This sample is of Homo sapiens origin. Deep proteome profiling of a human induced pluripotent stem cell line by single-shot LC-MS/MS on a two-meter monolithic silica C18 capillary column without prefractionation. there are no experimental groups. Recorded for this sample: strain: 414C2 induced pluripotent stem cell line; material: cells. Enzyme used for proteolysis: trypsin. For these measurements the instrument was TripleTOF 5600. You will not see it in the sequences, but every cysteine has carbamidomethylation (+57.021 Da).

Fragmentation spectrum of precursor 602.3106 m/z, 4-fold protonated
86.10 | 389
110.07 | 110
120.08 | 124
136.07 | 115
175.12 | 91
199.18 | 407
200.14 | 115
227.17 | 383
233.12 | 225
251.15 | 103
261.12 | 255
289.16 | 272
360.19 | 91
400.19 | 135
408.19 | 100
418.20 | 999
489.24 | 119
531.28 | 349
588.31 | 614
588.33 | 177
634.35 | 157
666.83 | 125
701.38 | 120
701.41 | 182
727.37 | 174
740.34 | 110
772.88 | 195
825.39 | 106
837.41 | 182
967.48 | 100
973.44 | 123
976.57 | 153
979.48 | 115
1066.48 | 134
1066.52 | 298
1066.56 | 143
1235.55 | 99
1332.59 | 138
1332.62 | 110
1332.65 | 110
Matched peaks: 175.12 (y1 +R), 289.16 (y2 +N), 418.20 (y3 +E), 531.28 (y4 +I), 588.31 (y5 +G), 701.38 (y6 +L), 979.48 (y8 +YD), 1066.52 (y9 +S), 772.88 (y13²⁺), 837.41 (y14²⁺ +E), 727.37 (y18³⁺), 227.17 (b2 +LI), 634.35 (b5 +FPY), 400.19 (y3-H2O), 199.18 (a2), 233.12 (int(PY-CO)), 251.15 (int(LH)), 261.12 (int(PY)), 360.19 (int(PYV)), 408.19 (int(FPY)), 86.10 (imm. L/I), 110.07 (imm. H), 120.08 (imm. F), 136.07 (imm. Y)
Best candidate: LIFPYVELDLHSYDLGIENR - very high
Molecular formula: C112H168N26O33 | Mass error: -5.6 ppm | Backbone bonds with an ion: 12 of 19 | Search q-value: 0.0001 | Neutral mass: 2405.213 Da | Residues whose order the peaks leave open: F3-Y5, L8-H11, Y13-D14